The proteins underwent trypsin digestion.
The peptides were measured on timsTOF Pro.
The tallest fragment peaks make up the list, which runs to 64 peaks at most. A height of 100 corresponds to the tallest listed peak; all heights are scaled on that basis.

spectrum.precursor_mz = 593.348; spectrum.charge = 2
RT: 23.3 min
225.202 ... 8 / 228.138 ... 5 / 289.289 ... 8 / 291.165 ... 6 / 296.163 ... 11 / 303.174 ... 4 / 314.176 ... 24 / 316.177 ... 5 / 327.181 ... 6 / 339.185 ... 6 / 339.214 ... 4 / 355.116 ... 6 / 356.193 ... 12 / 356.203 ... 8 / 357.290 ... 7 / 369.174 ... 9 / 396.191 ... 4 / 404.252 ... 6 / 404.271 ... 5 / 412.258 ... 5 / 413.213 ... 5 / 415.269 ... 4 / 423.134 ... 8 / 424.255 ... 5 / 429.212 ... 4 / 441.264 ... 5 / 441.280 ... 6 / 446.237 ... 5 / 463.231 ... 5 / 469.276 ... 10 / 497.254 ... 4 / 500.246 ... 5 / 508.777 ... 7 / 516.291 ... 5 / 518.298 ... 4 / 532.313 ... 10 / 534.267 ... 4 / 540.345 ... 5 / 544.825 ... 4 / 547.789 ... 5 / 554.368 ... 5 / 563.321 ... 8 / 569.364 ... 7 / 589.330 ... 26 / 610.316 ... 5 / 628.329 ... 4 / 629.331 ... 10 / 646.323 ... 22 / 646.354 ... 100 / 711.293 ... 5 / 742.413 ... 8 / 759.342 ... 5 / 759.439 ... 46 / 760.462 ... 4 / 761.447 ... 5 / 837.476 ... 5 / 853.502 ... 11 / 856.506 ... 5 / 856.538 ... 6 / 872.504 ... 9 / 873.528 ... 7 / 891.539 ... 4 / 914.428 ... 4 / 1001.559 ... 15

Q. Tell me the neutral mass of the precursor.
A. 1184.681 Da, the result of (m/z minus 1.00728) times 2.

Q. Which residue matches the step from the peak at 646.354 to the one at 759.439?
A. The residue mass of leucine or isoleucine (L/I) is 113.084, which matches the gap of 113.085.

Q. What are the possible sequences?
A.
1. AIELLGGQLGSK, probability 99%

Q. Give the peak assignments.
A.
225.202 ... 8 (?) / 228.138 ... 5 (?) / 289.289 ... 8 (?) / 291.165 ... 6 (y3+) / 296.163 ... 11 (b3-H2O+) / 303.174 ... 4 (?) / 314.176 ... 24 (b3+) / 316.177 ... 5 (?) / 327.181 ... 6 (?) / 339.185 ... 6 (?) / 339.214 ... 4 (?) / 355.116 ... 6 (?) / 356.193 ... 12 (LGGQ internal) / 356.203 ... 8 (?) / 357.290 ... 7 (?) / 369.174 ... 9 (?) / 396.191 ... 4 (?) / 404.252 ... 6 (y4+) / 404.271 ... 5 (?) / 412.258 ... 5 (?) / 413.213 ... 5 (?) / 415.269 ... 4 (?) / 423.134 ... 8 (?) / 424.255 ... 5 (?) / 429.212 ... 4 (?) / 441.264 ... 5 (?) / 441.280 ... 6 (?) / 446.237 ... 5 (?) / 463.231 ... 5 (?) / 469.276 ... 10 (?) / 497.254 ... 4 (?) / 500.246 ... 5 (?) / 508.777 ... 7 (?) / 516.291 ... 5 (?) / 518.298 ... 4 (?) / 532.313 ... 10 (y5+) / 534.267 ... 4 (?) / 540.345 ... 5 (b5+) / 544.825 ... 4 (?) / 547.789 ... 5 (?) / 554.368 ... 5 (?) / 563.321 ... 8 (?) / 569.364 ... 7 (?) / 589.330 ... 26 (y6+) / 610.316 ... 5 (?) / 628.329 ... 4 (?) / 629.331 ... 10 (y7-NH3+) / 646.323 ... 22 (?) / 646.354 ... 100 (y7+) / 711.293 ... 5 (?) / 742.413 ... 8 (y8-NH3+) / 759.342 ... 5 (?) / 759.439 ... 46 (y8+) / 760.462 ... 4 (?) / 761.447 ... 5 (?) / 837.476 ... 5 (?) / 853.502 ... 11 (?) / 856.506 ... 5 (?) / 856.538 ... 6 (?) / 872.504 ... 9 (y9+) / 873.528 ... 7 (?) / 891.539 ... 4 (?) / 914.428 ... 4 (?) / 1001.559 ... 15 (y10+)

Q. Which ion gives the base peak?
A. Ion y7+ is the peak at m/z 646.354: the last 7 residues (GGQLGSK), charge 1+.

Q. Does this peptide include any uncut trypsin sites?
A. None present.